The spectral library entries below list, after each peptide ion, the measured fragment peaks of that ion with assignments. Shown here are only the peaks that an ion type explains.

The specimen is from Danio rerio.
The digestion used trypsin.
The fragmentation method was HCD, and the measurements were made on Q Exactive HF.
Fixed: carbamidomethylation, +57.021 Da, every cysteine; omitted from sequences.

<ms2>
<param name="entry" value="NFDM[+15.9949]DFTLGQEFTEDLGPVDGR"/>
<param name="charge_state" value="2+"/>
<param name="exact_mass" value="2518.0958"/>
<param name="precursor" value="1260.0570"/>
<masses>175.119 232.141 234.124 262.117 347.169 378.097 410.139 524.180 525.167 543.291 600.310 639.213 713.396 828.418 869.312 887.320 957.468 982.393 983.383 1000.395 1058.520 1205.578 1251.544 1334.618 1462.675 1519.703 1632.807 1733.857 1880.906</masses>
<heights>8 48 6 11 23 8 7 8 8 37 69 13 44 31 11 9 19 12 8 11 30 26 8 27 12 100 34 31 11</heights>
<ann>"y1" "y2" "a2" "b2" "y3" "internal-DM[+15.9949]D" "internal-FDM[+15.9949]" "b4" "internal-FDM[+15.9949]D" "y5" "y6" "b5" "y7" "y8" "b7-18" "b7" "y9" "b8-18" "b8-17" "b8" "y10" "y11" "prec-17^2+" "y12" "y13" "y14" "y15" "y16" "y17"</ann>
</ms2>
Posterior probability: 0.99